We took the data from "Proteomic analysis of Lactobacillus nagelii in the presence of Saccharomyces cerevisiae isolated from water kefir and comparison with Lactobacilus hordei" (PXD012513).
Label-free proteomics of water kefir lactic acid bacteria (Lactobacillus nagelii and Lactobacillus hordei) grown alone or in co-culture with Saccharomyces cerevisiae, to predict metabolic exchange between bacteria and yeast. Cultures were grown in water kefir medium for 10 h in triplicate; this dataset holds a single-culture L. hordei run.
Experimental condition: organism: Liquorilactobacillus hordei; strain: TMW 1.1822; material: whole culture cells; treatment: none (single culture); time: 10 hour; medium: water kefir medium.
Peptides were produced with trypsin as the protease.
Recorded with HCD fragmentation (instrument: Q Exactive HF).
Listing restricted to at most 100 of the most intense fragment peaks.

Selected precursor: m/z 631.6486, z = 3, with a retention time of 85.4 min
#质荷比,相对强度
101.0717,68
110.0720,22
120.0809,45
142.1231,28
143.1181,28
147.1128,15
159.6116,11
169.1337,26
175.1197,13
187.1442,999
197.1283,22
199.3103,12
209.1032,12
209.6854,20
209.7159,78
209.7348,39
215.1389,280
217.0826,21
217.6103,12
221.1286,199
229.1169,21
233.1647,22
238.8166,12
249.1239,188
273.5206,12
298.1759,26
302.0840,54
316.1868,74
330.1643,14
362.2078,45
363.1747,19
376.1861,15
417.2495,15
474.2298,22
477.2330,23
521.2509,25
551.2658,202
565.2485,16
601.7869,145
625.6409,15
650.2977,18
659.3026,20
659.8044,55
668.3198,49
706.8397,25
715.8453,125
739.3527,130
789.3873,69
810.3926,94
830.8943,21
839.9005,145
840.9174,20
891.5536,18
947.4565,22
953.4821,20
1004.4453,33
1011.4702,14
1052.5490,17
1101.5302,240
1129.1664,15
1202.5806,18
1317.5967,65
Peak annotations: 175.1197: y1 | 521.2509: y4 | 668.3198: y5 | 739.3527: y6 | 810.3926: y7 | 947.4565: y8 | 474.2298: y8 2+ | 1101.5302: y10 | 551.2658: y10 2+ | 1202.5806: y11 | 601.7869: y11 2+ | 1317.5967: y12 | 659.3026: y12 2+ | 715.8453: y13 2+ | 789.3873: y14 2+ | 839.9005: y15 2+ | 215.1389: b2 | 316.1868: b3 | 650.2977: y5-H2O | 706.8397: y13-H2O 2+ | 830.8943: y15-H2O 2+ | 197.1283: b2-H2O | 298.1759: b3-H2O | 187.1442: a2 | 625.6409: precursor-H2O 3+ | 209.1032: internal HA | 217.0826: internal DT | 221.1286: internal TF-CO | 229.1169: internal LD | 249.1239: internal TF | 330.1643: internal LDT | 362.2078: internal ITF | 363.1747: internal PGHA | 376.1861: internal FLD | 477.2330: internal TFLD | 110.0720: H immonium | 120.0809: F immonium
Leading candidate: TITFLDTPGHAAFTNMR
Match confidence: 99%
PTMs: none
Molecular formula: C84H129N23O25S
Precursor error: -0.6 ppm
Protein match: Translation initiation factor IF-2 (infB, A0A3S6QUA8)
Position in protein: 342-358
Species: Liquorilactobacillus hordei